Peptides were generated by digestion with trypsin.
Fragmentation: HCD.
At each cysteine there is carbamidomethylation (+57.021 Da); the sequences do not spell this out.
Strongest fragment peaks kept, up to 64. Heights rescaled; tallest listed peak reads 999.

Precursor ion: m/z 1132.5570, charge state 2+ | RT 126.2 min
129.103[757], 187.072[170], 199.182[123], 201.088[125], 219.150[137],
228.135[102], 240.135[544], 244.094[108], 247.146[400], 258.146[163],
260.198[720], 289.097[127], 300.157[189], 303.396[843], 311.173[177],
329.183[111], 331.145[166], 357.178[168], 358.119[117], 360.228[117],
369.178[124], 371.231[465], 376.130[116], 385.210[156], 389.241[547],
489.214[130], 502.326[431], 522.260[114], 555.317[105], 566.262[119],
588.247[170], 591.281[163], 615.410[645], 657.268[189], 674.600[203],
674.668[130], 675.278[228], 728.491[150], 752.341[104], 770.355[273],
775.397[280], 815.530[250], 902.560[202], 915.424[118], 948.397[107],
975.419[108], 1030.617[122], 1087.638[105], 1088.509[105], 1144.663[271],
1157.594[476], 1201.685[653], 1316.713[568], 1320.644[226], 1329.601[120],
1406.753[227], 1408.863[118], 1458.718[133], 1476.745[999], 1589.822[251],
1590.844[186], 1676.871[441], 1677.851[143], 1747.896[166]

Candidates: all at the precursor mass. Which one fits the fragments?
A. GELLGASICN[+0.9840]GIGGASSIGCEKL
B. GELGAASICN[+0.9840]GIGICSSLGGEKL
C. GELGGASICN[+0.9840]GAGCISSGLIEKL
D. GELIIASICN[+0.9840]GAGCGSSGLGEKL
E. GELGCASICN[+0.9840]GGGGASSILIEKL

Select E (GELGCASICN[+0.9840]GGGGASSILIEKL).

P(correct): 99%
Identified fragments: 260.198 = y2 | 389.241 = y3 | 502.326 = y4 | 615.410 = y5 | 728.491 = y6 | 815.530 = y7 | 902.560 = y8 | 1030.617 = y10 | 1087.638 = y11 | 1144.663 = y12 | 1201.685 = y13 | 1316.713 = y14 | 1476.745 = y15 | 1589.822 = y16 | 1676.871 = y17 | 1747.896 = y18 | 187.072 = b2 | 300.157 = b3 | 357.178 = b4 | 588.247 = b6 | 675.278 = b7 | 948.397 = b9 | 371.231 = y3-H2O | 657.268 = b7-H2O | 770.355 = b8-H2O | 329.183 = a4 | 240.135 = internal-EK-H2O | 258.146 = internal-EK | 289.097 = internal-GCA | 331.145 = internal-LGC | 376.130 = internal-GCAS